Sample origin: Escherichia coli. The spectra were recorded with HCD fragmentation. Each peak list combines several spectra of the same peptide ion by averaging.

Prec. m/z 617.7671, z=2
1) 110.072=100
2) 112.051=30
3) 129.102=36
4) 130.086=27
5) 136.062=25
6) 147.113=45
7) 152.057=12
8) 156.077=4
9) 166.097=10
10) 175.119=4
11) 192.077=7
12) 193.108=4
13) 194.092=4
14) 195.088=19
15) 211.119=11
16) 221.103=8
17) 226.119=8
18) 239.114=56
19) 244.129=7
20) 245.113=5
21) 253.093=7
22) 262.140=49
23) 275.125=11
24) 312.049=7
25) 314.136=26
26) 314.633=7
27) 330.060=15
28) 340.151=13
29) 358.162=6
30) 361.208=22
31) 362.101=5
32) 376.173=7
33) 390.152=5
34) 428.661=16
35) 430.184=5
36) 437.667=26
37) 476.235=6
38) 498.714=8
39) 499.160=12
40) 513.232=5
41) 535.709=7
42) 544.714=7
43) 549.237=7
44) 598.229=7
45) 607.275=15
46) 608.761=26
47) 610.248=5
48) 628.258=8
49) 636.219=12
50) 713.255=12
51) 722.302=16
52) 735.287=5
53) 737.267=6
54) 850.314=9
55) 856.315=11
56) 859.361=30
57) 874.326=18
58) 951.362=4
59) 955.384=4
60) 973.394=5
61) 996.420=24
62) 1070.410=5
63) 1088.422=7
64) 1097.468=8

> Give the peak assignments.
{"imm(H)": 110.072, "y1-H2O": 129.102, "y1-NH3": 130.086, "y1": 147.113, "a2": 211.119, "b2-H2O": 221.103, "b2": 239.114, "y2-H2O": 244.129, "y2-NH3": 245.113, "int HD": 253.093, "y2": 262.140, "int HH": 275.125, "b5(2+)": 314.633, "b3-H2O": 358.162, "y3": 361.208, "int DMD": 362.101, "b3": 376.173, "int HHD": 390.152, "b7-H2O(2+)": 428.661, "y7(2+)": 430.184, "b7(2+)": 437.667, "y4": 476.235, "y8(2+)": 498.714, "int HDMD": 499.160, "b4": 513.232, "b9-H2O(2+)": 535.709, "b9(2+)": 544.714, "y9(2+)": 549.237, "y5": 607.275, "prec-H2O(2+)": 608.761, "b5-H2O": 610.248, "b5": 628.258, "y6": 722.302, "b7-H2O": 856.315, "y7": 859.361, "b7": 874.326, "b8-H2O": 955.384, "b8": 973.394, "y8": 996.420, "b9-H2O": 1070.410, "b9": 1088.422, "y9": 1097.468}

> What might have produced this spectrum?
HTHHDMDVDK
Estimated confidence: near certain

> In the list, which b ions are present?
b2, b3, b4, b5, b7, b8 and b9.